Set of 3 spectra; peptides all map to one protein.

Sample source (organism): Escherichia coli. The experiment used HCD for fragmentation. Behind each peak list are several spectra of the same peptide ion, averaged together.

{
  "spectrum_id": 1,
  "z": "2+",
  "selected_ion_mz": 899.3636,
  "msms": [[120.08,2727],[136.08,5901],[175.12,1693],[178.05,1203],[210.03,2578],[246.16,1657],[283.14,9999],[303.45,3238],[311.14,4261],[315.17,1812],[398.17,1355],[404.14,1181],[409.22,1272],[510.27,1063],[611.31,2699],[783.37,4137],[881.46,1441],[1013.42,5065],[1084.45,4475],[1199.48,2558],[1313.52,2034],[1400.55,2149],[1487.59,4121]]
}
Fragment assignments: 175.12 y(1) +R | 246.16 y(2) +A | 409.22 y(3) +Y | 510.27 y(4) +T | 611.31 y(5) +T | 783.37 y(7) +GD | 1013.42 y(9) +DD | 1084.45 y(10) +A | 1199.48 y(11) +D | 1313.52 y(12) +N | 1400.55 y(13) +S | 1487.59 y(14) +S | 311.14 b(2) +YF | 398.17 b(3) +S | 283.14 a(2) | 404.14 internal-SSND | 120.08 Imm-F | 136.08 Imm-Y
Rank 1: YFSSNDADDGDTTYAR
Confidence: near certain

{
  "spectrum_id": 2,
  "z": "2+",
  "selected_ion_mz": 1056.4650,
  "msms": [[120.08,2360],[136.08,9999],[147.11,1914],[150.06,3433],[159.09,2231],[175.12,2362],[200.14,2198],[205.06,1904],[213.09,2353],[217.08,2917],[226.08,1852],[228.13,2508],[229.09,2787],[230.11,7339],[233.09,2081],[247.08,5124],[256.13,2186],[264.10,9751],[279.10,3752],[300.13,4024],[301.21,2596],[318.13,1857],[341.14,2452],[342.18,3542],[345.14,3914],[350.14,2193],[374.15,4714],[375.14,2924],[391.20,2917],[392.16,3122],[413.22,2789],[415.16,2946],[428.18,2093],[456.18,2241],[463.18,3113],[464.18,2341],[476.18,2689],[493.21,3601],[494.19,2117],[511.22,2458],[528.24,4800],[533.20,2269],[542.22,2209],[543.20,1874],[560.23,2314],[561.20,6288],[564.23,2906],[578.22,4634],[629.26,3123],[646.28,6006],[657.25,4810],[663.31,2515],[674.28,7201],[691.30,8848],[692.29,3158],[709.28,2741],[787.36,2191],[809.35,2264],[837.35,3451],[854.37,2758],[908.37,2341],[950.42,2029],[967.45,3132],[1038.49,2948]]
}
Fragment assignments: 150.06 y(1) +M | 264.10 y(2) +N | 392.16 y(3) +Q | 493.21 y(4) +T | 709.28 y(6) +SE | 279.10 b(2) +YD | 350.14 b(3) +A | 464.18 b(4) +N | 578.22 b(5) +N | 691.30 b(6) +I | 854.37 b(7) +Y | 967.45 b(8) +L | 1038.49 b(9) +A | 247.08 y(2)-NH3 | 374.15 y(3)-H2O | 375.14 y(3)-NH3 | 476.18 y(4)-NH3 | 561.20 b(5)-NH3 | 674.28 b(6)-NH3 | 837.35 b(7)-NH3 | 950.42 b(8)-NH3 | 663.31 a(6) | 200.14 internal-NI-CO | 217.08 internal-SE | 228.13 internal-NI | 229.09 internal-NN | 230.11 internal-TQ | 300.13 internal-ANN | 318.13 internal-SET | 342.18 internal-NNI | 391.20 internal-NIY | 413.22 internal-ANNI | 415.16 internal-DANN | 136.08 Imm-Y
Rank 1: YDANNIYLATTYSETQNM
Confidence: near certain

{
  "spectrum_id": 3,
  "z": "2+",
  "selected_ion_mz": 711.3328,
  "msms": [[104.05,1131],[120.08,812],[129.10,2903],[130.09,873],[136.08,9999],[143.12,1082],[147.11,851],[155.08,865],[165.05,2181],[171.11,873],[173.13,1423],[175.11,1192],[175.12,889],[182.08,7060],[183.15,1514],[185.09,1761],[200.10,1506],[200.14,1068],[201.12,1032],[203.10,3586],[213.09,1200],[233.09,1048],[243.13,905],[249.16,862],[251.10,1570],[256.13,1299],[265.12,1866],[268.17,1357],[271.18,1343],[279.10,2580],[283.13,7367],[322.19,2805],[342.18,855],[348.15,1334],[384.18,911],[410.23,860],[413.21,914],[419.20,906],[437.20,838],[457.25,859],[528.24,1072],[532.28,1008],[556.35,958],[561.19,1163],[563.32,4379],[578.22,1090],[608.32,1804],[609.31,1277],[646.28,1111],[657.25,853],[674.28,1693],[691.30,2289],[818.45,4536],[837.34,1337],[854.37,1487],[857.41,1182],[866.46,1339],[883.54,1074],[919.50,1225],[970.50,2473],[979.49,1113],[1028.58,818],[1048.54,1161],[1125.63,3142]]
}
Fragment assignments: 182.08 y(1) +Y | 283.13 y(2) +T | 384.18 y(3) +T | 279.10 b(2) +YD | 578.22 b(5) +ANN | 691.30 b(6) +I | 854.37 b(7) +Y | 265.12 y(2)-H2O | 437.20 y(4)-H2O | 561.19 b(5)-NH3 | 674.28 b(6)-NH3 | 837.34 b(7)-NH3 | 251.10 a(2) | 342.18 internal-NNI | 413.21 internal-ANNI | 136.08 Imm-Y
Rank 1: YDANNIYLATTY
Confidence: near certain

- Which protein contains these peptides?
  Putative outer membrane porin protein NmpC (nmpC, P21420).

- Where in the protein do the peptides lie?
  YFSSNDADDGDTTYAR (45-60), YDANNIYLATTY (247-258), YDANNIYLATTYSETQNM (247-264).

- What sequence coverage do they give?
  Coverage by residue: 34 of 365 (9%).